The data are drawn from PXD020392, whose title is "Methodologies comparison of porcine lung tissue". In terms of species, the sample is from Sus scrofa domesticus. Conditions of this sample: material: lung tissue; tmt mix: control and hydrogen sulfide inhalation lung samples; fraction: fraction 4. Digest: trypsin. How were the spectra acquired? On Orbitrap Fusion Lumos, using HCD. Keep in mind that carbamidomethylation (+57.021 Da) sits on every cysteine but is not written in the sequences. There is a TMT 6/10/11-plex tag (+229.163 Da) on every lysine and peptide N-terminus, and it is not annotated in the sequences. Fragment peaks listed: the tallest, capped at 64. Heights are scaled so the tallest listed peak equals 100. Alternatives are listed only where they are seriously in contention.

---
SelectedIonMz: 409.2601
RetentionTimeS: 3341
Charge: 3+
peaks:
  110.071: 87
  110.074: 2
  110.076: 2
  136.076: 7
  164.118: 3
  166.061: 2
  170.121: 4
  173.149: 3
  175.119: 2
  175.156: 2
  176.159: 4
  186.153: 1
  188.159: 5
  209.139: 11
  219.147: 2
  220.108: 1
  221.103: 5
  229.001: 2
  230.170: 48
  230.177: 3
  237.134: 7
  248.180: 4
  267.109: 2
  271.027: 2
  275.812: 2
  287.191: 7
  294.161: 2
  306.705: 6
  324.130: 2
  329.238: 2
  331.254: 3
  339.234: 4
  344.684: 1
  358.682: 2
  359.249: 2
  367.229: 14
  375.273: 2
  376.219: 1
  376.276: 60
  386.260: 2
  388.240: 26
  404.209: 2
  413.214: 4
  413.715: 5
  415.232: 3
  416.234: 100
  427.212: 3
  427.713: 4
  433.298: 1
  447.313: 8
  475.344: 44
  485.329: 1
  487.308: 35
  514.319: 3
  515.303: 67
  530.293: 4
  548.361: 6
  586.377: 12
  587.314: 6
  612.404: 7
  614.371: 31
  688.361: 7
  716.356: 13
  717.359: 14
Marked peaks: 110.071 Imm-H, 209.139 int. VH-28, 230.170 intact tag, 237.134 int. VH, 287.191 b1, 306.705 y3^2, 359.249 y1-17, 376.219 b5^2, 376.276 y1, 388.240 a2, 416.234 b2, 475.344 y2, 487.308 a3, 515.303 b3, 586.377 a4, 612.404 y3, 614.371 b4
What it could be:
- GEVVHVK (99%)
Modified residues: only the fixed ones
Calculated mass: 1224.7596 Da
Mass error: -0.9 ppm
Intensity explained: 76%
Cleavages seen: 6 of 6
Observed mass: 1224.758 Da